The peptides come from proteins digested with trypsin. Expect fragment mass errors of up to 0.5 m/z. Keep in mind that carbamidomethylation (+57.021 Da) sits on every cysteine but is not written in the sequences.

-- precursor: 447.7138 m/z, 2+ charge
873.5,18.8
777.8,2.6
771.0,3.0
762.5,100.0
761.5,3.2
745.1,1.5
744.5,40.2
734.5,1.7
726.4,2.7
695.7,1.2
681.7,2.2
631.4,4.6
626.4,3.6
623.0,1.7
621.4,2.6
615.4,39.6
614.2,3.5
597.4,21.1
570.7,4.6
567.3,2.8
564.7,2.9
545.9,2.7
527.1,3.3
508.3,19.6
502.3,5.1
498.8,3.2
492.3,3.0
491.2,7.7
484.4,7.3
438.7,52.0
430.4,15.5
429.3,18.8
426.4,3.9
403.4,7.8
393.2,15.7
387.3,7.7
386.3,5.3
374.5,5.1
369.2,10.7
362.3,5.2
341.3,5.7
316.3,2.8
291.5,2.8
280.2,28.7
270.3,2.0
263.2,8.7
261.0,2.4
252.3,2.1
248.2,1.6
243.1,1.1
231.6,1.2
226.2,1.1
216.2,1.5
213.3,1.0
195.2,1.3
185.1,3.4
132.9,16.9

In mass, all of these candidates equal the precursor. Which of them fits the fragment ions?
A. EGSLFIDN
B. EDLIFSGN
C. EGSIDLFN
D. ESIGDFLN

EGSIDLFN, labeled C.

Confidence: high
Matched peaks:
  132.9 y1
  280.2 y2
  393.2 y3
  508.3 y4
  621.4 y5
  387.3 b4
  502.3 b5
  615.4 b6
  762.5 b7
  263.2 y2-NH3
  491.2 y4-NH3
  369.2 b4-H2O
  484.4 b5-H2O
  597.4 b6-H2O
  744.5 b7-H2O
  438.7 parent-H2O++
  492.3 y4-NH3 M+1